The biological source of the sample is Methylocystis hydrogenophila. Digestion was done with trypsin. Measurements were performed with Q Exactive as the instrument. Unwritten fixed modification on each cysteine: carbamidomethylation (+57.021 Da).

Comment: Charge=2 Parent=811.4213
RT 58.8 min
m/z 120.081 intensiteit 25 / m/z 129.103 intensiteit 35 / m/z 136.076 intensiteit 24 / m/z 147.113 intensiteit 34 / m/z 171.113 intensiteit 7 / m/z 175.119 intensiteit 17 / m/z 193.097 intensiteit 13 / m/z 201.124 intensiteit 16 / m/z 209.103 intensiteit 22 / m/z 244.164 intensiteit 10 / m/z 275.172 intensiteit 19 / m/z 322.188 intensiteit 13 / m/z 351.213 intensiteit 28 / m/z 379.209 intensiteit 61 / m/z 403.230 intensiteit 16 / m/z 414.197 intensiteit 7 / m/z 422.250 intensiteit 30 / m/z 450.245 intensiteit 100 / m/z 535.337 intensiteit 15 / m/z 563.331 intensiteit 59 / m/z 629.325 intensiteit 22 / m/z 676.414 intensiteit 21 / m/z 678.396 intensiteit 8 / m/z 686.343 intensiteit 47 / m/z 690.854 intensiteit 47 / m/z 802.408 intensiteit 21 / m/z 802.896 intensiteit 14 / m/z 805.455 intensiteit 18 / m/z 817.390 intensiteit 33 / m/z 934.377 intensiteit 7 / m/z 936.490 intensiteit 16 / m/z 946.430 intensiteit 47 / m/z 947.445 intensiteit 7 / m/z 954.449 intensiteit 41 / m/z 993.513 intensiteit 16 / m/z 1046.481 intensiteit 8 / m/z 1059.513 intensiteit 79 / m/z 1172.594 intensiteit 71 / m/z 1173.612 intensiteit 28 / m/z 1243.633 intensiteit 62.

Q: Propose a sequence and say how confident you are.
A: AGLHAIIEMGPEQGAK [0.99]

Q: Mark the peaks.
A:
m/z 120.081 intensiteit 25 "?" / m/z 129.103 intensiteit 35 "y1-H2O" / m/z 136.076 intensiteit 24 "?" / m/z 147.113 intensiteit 34 "y1" / m/z 171.113 intensiteit 7 "GL internal" / m/z 175.119 intensiteit 17 "?" / m/z 193.097 intensiteit 13 "?" / m/z 201.124 intensiteit 16 "y2-NH3" / m/z 209.103 intensiteit 22 "HA internal" / m/z 244.164 intensiteit 10 "?" / m/z 275.172 intensiteit 19 "y3" / m/z 322.188 intensiteit 13 "LHA internal" / m/z 351.213 intensiteit 28 "a4" / m/z 379.209 intensiteit 61 "b4" / m/z 403.230 intensiteit 16 "y4" / m/z 414.197 intensiteit 7 "?" / m/z 422.250 intensiteit 30 "a5" / m/z 450.245 intensiteit 100 "b5" / m/z 535.337 intensiteit 15 "a6" / m/z 563.331 intensiteit 59 "b6" / m/z 629.325 intensiteit 22 "y6" / m/z 676.414 intensiteit 21 "b7" / m/z 678.396 intensiteit 8 "?" / m/z 686.343 intensiteit 47 "y7" / m/z 690.854 intensiteit 47 "y13^2+" / m/z 802.408 intensiteit 21 "?" / m/z 802.896 intensiteit 14 "?" / m/z 805.455 intensiteit 18 "b8" / m/z 817.390 intensiteit 33 "y8" / m/z 934.377 intensiteit 7 "?" / m/z 936.490 intensiteit 16 "b9" / m/z 946.430 intensiteit 47 "y9" / m/z 947.445 intensiteit 7 "?" / m/z 954.449 intensiteit 41 "?" / m/z 993.513 intensiteit 16 "b10" / m/z 1046.481 intensiteit 8 "?" / m/z 1059.513 intensiteit 79 "y10" / m/z 1172.594 intensiteit 71 "y11" / m/z 1173.612 intensiteit 28 "?" / m/z 1243.633 intensiteit 62 "y12".

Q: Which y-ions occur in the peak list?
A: y1, y3, y4, y6, y7, y8, y9, y10, y11, y12 and y13.

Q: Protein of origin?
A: Formylmethanofuran--tetrahydromethanopterin formyltransferase (fhcD, A0ABX6ELI2, Methylocystis rosea), residues 264 to 279.